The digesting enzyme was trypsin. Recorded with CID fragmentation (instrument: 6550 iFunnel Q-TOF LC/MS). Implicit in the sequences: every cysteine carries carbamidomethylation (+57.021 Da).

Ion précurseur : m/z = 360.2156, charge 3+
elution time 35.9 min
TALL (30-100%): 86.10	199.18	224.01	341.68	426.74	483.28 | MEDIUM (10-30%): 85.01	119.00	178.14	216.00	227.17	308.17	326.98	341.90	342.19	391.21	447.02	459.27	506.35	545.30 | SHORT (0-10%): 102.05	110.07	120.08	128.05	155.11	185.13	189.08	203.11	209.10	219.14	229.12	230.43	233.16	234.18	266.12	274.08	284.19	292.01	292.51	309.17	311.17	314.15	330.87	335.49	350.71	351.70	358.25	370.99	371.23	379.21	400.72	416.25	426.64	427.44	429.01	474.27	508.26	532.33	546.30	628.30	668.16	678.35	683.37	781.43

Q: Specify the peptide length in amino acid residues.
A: 10 amino acid residues.

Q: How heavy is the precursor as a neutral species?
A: Multiplying (m/z − 1.00728) by 3 gives a neutral mass of 1077.625 Da.

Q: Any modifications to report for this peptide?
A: Modifications to report: none.

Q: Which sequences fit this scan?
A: LIAVHAGLER
P(correct): 0.90

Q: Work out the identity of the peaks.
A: 86.10 (immonium L/I) | 110.07 (immonium H) | 199.18 (a2+) | 227.17 (b2+) | 308.17 (internal AVH) | 341.68 (y6++) | 379.21 (internal AVHA) | 391.21 (y7++) | 426.74 (y8++) | 474.27 (y4+) | 483.28 (y9++) | 545.30 (y5+) | 781.43 (y7+)

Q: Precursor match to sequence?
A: Using the theoretical m/z of 360.2171, one obtains an error of -4.2 ppm.

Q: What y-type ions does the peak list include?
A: y4, y5, y6, y7, y8 and y9.

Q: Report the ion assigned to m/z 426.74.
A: m/z 426.74: y8++, the last 8 residues (AVHAGLER), charge 2+.

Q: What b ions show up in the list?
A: b2.